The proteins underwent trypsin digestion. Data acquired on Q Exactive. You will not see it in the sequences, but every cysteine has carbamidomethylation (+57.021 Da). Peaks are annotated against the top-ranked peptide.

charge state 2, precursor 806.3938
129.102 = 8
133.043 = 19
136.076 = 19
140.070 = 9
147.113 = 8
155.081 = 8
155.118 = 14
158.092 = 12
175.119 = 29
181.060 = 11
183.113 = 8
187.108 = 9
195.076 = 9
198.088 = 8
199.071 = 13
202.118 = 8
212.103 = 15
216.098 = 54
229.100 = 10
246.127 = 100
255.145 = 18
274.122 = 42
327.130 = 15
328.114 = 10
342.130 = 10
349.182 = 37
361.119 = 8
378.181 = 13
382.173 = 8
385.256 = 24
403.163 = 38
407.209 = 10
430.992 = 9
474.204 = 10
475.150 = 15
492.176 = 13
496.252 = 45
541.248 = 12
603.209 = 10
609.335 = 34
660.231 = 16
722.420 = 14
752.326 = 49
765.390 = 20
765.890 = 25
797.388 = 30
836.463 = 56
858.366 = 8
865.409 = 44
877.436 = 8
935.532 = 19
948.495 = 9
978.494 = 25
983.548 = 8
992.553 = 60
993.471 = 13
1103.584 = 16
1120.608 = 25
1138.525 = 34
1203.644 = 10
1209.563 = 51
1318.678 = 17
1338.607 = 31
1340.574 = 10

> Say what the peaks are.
{"y1 +R": 175.119, "y3 +SS": 349.182, "y4 +F": 496.252, "y5 +L": 609.335, "y6 +L": 722.420, "y7 +N": 836.463, "y8 +V": 935.532, "y9 +G": 992.553, "y10 +Q": 1120.608, "b4": 492.176, "y1-17": 158.092, "y10-17": 1103.584, "y11-64": 1203.644, "y12-64": 1318.678, "b2-18": 212.103, "b3-18": 327.130, "b3-17": 328.114, "b4-17": 475.150, "b5-17": 603.209, "b6-17": 660.231, "a2": 202.118, "precursor-18^2+": 797.388}

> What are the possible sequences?
QTDM[Oxidation]QGVNLLFSSR (prob. 99%)
Further peaks fit a co-eluting peptide: CLEACLISEETMR (2+, m/z 806.36): b2 274.122, b3 403.163, y3 407.209, b4 474.204, y6 752.326, y7 865.409, y8 978.494, y9 1138.525, y10 1209.563, y11 1338.607